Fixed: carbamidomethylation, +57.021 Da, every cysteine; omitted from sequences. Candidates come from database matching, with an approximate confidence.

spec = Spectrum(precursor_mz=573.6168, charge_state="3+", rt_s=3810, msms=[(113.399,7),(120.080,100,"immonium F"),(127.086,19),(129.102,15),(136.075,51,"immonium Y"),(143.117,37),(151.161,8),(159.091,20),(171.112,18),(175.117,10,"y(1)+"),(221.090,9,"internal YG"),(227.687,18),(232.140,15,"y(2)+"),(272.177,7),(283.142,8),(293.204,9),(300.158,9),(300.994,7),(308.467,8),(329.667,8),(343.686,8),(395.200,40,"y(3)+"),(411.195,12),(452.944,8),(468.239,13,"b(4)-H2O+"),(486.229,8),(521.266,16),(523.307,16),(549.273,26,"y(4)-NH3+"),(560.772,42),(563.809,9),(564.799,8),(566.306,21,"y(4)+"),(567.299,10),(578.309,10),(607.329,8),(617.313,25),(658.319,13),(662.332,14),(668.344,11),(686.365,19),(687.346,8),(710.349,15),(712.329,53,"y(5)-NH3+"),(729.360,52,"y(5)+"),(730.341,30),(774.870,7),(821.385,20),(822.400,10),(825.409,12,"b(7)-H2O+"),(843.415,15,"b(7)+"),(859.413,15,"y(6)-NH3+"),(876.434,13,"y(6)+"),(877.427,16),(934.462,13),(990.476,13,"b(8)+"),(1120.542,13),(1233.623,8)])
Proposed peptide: EKDLEDLFYK[Carbamyl]YGR (0.90)
Error: -1.5 ppm
Share of listed intensity explained: 44%
Bonds covered: 6 of 12
Precursor neutral mass: 1717.829 Da

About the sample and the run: Organism of origin: Homo sapiens. The digest was prepared with trypsin. The measurements used Orbitrap Exploris 480 as the mass spectrometer and HCD for fragmentation.